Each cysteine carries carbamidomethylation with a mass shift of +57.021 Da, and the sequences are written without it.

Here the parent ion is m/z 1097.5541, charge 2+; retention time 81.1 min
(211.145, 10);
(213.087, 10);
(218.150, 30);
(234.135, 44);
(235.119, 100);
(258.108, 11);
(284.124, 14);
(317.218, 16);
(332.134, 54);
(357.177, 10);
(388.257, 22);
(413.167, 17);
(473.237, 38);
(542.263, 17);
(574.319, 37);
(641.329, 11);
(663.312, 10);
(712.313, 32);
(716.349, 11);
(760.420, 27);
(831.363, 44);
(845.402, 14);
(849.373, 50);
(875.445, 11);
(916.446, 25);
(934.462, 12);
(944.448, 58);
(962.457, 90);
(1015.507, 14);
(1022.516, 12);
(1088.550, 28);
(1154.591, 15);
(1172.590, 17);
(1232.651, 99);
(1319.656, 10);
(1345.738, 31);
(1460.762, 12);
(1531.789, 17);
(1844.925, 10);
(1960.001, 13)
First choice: none found

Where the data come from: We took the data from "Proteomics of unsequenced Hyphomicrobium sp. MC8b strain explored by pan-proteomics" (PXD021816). This sample is of Hyphomicrobium sp. MC8b origin. The digest was prepared with trypsin. Spectrometer: Q Exactive HF.